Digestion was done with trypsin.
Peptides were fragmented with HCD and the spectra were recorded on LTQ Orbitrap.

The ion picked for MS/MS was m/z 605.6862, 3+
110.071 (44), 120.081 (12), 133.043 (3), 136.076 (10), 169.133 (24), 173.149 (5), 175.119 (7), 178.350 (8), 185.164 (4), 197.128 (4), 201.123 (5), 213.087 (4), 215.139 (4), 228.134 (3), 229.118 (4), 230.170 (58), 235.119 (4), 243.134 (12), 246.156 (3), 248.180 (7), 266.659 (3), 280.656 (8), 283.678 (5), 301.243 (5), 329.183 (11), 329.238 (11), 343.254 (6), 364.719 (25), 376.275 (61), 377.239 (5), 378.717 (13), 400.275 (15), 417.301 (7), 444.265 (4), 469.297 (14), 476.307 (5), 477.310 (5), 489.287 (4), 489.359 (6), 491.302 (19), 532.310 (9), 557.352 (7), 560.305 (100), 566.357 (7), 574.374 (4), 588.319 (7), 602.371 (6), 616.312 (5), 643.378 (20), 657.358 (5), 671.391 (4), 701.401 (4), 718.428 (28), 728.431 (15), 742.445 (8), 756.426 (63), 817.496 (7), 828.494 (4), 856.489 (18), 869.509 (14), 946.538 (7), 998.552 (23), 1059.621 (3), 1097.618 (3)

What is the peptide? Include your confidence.
(+229.16)-VAC(+57.02)PVIEVINDK(+229.16) (prob. 0.99)

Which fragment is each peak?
{"imm C(cam)": 133.043, "int(PV-CO)": 169.133, "int(PV)": 197.128, "int(EV-CO)": 201.123, "int(IE-CO)": 215.139, "int(IN)": 228.134, "int(EV)": 229.118, "cleaved tag": 230.170, "int(IE)": 243.134, "y2^2": 246.156, "a1": 301.243, "b1": 329.238, "y1": 376.275, "b2": 400.275, "y2": 491.302, "a3": 532.310, "b3": 560.305, "y3-NH3": 588.319, "b4": 657.358, "y4-NH3": 701.401, "y4": 718.428, "a5": 728.431, "b5": 756.426, "y5": 817.496, "b6": 869.509, "y6": 946.538, "b7": 998.552, "y7": 1059.621, "b8": 1097.618}